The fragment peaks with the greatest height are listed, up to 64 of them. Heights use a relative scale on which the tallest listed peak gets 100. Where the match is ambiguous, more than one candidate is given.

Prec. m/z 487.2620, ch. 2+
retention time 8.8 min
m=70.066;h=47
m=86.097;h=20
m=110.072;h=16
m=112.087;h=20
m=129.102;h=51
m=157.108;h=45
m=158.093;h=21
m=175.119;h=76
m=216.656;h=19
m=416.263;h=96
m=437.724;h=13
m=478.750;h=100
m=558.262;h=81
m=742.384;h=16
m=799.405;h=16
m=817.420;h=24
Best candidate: RQASDLAGR (confidence 99%)
Mods: none | Monoisotopic mass: 972.5101 Da | Error: -0.7 ppm | Matched intensity: 78% | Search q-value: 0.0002 | Organism: Frankia alni | Observed mass: 972.509 Da | Order not fixed by the main ion series: Q2-D5, L6-A7
Peak assignments:
y1 +R: 175.119
y4 +LAG: 416.263
y8: 817.420
b5: 558.262
b7 +LA: 742.384
b8 +G: 799.405
y1-H2O: 157.108
y1-NH3: 158.093
precursor-NH3++: 478.750
imm. L/I: 86.097
imm. R-NH3: 112.087

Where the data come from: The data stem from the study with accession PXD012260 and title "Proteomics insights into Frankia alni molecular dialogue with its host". Taxon: Frankia alni ACN14a. Experimental condition: strain: ACN14a. Protein cleavage by trypsin. Which instrument? Q Exactive.